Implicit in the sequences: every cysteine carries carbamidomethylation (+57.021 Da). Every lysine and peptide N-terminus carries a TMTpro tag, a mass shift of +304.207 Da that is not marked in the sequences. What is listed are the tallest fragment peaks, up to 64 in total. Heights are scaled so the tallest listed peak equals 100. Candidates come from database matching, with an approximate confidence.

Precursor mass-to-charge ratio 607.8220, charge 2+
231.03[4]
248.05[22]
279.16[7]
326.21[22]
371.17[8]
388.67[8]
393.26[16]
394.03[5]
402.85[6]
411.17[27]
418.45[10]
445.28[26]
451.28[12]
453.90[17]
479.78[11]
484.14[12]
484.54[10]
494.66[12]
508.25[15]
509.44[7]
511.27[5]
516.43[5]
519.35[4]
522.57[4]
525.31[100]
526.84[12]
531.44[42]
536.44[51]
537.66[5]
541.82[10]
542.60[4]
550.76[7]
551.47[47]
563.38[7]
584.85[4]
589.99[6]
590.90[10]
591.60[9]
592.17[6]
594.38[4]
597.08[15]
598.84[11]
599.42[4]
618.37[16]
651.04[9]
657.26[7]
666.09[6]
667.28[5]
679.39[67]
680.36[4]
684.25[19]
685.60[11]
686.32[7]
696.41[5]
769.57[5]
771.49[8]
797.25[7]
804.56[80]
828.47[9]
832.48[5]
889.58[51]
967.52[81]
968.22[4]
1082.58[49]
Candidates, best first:
1. LISWYDN (firm)
Modified residues: only the fixed ones
Calculated mass: 1213.6304 Da
Matched intensity: 35%
Bond coverage: 6 of 6
Cleavage: one end was not made by the enzyme
Residues whose order the peaks leave open: none
Matched peaks: {"231.03": "y2-NH3+", "248.05": "y2+", "411.17": "y3+", "418.45": "b1+", "531.44": "b2+", "597.08": "y4+", "598.84": "precursor-H2O++", "618.37": "b3+", "684.25": "y5+", "797.25": "y6+", "804.56": "b4+", "967.52": "b5+", "1082.58": "b6+"}

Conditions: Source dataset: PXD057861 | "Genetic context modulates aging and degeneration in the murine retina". The sample analysed here came from Mus musculus. Proteins were proteolysed with trypsin. Acquired on Orbitrap Eclipse with CID. Expect fragment mass errors of up to 0.5 m/z.